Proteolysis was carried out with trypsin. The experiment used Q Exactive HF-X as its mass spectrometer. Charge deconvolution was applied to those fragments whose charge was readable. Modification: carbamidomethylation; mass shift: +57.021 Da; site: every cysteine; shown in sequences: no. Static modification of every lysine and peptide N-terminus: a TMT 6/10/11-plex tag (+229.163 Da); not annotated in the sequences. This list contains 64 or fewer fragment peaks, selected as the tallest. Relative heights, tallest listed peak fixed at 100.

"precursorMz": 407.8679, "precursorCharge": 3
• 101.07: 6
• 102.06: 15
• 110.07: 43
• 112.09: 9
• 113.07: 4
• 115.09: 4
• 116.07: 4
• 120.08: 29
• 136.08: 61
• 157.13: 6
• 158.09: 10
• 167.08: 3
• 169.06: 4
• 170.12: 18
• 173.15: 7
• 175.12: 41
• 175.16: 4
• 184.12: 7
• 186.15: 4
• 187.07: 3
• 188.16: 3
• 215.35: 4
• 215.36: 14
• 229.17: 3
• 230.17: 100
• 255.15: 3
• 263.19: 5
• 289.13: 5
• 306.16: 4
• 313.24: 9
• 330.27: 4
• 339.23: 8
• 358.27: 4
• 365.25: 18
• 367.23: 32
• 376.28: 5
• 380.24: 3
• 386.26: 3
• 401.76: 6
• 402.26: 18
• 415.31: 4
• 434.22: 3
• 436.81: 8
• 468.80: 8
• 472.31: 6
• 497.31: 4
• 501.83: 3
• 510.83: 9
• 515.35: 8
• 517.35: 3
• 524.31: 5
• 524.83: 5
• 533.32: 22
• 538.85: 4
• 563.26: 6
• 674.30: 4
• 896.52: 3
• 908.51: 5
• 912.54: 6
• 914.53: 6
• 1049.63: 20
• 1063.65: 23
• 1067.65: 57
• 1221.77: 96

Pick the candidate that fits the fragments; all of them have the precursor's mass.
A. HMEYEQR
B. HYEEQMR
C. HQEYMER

B, sequence HYEEQMR. Matched b and y ion counts: 3 for A, 6 for B and 3 for C.

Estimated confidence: 0.95
Fragment annotation: 101.07: immonium Q, 102.06: immonium E, 110.07: immonium H, 112.09: immonium R-NH3, 136.08: immonium Y, 158.09: y1-NH3, 175.12: y1, 184.12: b1++, 230.17: whole tag, 289.13: y2-NH3, 306.16: y2, 339.23: a1, 367.23: b1, 434.22: y3, 563.26: y4, 674.30: y5-H2O